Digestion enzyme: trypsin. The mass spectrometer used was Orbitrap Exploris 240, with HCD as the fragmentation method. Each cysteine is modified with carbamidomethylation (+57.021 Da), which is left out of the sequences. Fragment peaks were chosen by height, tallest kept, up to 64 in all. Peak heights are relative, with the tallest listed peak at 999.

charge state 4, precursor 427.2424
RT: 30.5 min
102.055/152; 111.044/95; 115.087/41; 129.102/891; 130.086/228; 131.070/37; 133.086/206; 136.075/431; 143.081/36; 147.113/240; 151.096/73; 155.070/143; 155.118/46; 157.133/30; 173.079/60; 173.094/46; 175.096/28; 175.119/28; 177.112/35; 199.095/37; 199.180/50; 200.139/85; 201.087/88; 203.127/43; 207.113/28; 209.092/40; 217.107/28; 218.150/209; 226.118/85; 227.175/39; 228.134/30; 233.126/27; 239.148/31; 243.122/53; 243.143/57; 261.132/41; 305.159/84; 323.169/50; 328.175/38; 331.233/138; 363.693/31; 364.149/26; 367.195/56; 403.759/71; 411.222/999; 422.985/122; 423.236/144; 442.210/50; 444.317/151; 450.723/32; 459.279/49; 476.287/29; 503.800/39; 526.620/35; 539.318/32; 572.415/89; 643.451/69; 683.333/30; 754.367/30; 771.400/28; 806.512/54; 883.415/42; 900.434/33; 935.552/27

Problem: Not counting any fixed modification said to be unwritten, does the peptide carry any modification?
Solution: Nope.

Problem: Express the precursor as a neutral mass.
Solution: 1704.940 Da, where the mass equals 4 times (m/z − 1.00728).

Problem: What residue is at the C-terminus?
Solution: Lysine, symbol K.

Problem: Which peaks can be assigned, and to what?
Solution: imm(E) = 102.055, y1-H2O = 129.102, y1-NH3 = 130.086, imm(Y) = 136.075, y1 = 147.113, y2-H2O = 200.139, y2 = 218.150, b2-NH3 = 226.118, b2 = 243.143, y3 = 331.233, internal AEY = 364.149, y7^2 = 403.759, precursor-NH3^4 = 422.985, precursor-NH3^4+i = 423.236, b8-NH3^2 = 442.210, y4 = 444.317, b8^2 = 450.723, y8-H2O^2 = 459.279, internal YAKL = 476.287, y9^2 = 503.800, y14^3 = 526.620, y10^2 = 539.318, y5 = 572.415, y6 = 643.451, b6-NH3 = 683.333, b7-NH3 = 754.367, b7 = 771.400, y7 = 806.512, b8-NH3 = 883.415, b8 = 900.434, y8 = 935.552

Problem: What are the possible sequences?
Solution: KNKEEAAEYAKLLAK
How sure: 99%

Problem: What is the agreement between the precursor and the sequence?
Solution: With a calculated m/z of 427.2425, the error comes to -0.3 ppm.

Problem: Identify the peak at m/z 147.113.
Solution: m/z 147.113 represents y1, namely the last residue (K), charge 1+.

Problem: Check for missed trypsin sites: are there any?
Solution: Yes, 3: after K1, K3 and K11.